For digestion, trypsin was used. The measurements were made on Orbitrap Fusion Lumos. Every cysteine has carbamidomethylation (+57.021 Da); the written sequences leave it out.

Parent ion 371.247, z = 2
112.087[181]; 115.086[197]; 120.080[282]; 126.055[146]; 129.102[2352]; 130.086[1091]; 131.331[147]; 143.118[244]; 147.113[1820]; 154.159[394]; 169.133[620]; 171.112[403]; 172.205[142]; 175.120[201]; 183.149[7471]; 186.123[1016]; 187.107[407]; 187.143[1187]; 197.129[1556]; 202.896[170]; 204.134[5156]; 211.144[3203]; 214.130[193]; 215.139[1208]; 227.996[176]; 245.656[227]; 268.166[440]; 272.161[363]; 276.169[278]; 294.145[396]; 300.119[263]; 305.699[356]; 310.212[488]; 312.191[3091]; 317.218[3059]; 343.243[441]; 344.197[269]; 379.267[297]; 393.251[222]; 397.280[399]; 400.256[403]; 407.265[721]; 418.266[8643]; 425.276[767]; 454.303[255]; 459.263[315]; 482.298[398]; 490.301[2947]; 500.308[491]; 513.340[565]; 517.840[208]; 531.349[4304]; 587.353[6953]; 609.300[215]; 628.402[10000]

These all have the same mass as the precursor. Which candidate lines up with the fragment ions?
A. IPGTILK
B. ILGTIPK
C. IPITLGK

It's C: IPITLGK.

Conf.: confident
Peak annotations:
y1+: 147.11
y2+: 204.13
y3+: 317.22
y4+: 418.27
y5+: 531.35
y6+: 628.40
b2+: 211.14
b4+: 425.28
y1-H2O+: 129.10
y1-NH3+: 130.09
y2-H2O+: 186.12
y2-NH3+: 187.11
y4-H2O+: 400.26
y5-H2O+: 513.34
y6-H2O++: 305.70
b4-H2O+: 407.27
a2+: 183.15
a4+: 397.28
int(LG-CO): 143.12
int(LG): 171.11
int(IT-CO): 187.14
int(IT-H2O): 197.13
int(IT): 215.14
int(TLG): 272.16
int(PIT): 312.19
int(PITLG): 482.30